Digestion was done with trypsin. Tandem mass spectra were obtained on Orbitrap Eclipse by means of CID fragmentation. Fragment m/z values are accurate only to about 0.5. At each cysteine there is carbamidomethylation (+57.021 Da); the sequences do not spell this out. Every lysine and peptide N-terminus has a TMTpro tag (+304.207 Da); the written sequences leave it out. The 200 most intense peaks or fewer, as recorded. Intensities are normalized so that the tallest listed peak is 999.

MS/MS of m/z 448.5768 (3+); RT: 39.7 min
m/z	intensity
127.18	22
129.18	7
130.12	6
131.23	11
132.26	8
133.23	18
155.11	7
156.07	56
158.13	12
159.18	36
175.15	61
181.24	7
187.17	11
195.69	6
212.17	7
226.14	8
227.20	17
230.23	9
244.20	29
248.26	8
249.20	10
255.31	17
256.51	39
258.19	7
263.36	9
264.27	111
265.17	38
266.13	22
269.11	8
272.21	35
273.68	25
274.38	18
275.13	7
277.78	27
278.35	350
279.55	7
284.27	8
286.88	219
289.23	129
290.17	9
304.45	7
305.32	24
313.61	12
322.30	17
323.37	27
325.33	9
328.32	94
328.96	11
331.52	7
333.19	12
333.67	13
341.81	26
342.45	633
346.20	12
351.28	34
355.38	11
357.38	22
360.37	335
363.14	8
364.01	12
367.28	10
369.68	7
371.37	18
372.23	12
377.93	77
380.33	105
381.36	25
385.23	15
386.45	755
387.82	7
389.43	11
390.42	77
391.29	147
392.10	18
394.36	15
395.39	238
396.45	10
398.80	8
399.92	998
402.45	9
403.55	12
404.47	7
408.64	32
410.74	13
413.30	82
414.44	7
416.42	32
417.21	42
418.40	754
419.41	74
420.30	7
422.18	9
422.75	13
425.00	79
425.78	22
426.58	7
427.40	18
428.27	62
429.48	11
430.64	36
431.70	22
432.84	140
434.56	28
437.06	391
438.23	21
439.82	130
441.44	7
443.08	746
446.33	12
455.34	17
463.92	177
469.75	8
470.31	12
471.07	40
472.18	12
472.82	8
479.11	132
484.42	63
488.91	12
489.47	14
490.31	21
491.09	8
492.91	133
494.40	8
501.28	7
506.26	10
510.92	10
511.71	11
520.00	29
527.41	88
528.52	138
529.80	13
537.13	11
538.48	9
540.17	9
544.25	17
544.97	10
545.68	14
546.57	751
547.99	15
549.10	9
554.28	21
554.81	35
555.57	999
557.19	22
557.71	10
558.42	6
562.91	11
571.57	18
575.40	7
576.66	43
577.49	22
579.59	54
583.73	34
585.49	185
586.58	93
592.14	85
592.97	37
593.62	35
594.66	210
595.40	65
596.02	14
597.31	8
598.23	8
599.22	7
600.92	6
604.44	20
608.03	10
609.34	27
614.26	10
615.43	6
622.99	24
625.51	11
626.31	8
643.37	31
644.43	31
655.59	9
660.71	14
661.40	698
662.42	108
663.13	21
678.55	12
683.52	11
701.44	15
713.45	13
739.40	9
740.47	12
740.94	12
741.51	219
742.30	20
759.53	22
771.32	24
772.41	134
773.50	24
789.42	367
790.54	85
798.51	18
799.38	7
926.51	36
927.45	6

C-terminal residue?
Arginine, R.

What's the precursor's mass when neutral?
The value is 1342.709 Da, the product of (m/z − 1.00728) and 3.

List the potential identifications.
IHQDWANR [99%]

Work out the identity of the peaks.
159.18 = imm(W), 175.15 = y1+, 278.35 = b2++, 289.23 = y2+, 342.45 = b3++ or y3-H2O+, 360.37 = y3+, 390.42 = a1+, 395.39 = y6++, 399.92 = b4++, 418.40 = b1+, 419.41 = b1+ isotope, 463.92 = y7++, 492.91 = b5++, 527.41 = a2+, 528.52 = b6++, 546.57 = y4+, 555.57 = b2+, 585.49 = b7++, 661.40 = y5+, 662.42 = y5+ isotope, 772.41 = y6-NH3+, 773.50 = y6-NH3+ isotope, 789.42 = y6+, 790.54 = y6+ isotope, 926.51 = y7+, 927.45 = y7+ isotope

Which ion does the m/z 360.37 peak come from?
m/z: 360.37 | Ion: y3+ | Description: the last 3 residues (ANR), charge 1+

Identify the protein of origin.
Protein BRICK1 (Brk1, Q91VR8), residues 12 to 19.